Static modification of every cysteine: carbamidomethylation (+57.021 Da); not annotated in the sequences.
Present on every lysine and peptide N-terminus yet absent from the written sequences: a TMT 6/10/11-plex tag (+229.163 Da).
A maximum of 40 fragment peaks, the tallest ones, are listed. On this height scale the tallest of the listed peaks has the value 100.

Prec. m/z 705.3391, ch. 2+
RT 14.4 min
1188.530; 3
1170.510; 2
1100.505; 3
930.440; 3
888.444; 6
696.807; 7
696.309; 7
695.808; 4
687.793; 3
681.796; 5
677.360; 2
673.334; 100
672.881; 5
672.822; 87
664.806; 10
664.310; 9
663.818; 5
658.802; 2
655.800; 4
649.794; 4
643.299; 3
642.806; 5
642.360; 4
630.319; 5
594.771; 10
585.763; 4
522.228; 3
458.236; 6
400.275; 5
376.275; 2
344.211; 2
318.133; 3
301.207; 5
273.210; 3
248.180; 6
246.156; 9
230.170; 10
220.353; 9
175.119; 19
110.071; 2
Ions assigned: 175.119 (y1 +R), 246.156 (y2 +A), 522.228 (y4 +M(+15.99)E), 301.207 (b1 +A), 400.275 (b2 +V), 888.444 (b7), 458.236 (y4-CH4SO), 273.210 (a1), 230.170 (cleaved tag)
Candidate: AVMNGADM(+15.99)EAR
Confidence: 0.90
Close rivals: -
Modifications: oxidation on M8; Elemental formula: C53[13C]4H97N16[15N]O20S2; Calculated mass: 1408.6642 Da; Bonds covered: 5 of 10; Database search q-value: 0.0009; Precursor neutral mass: 1408.664 Da; Residues the ladder does not order: M3-D7, M8-E9

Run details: Biological source: Oceanidesulfovibrio marinus. The sample: run type: fraction series; strain: CS1; material: cells. The proteins had been digested by trypsin. The spectra come from Q Exactive Plus, and fragmentation was by HCD.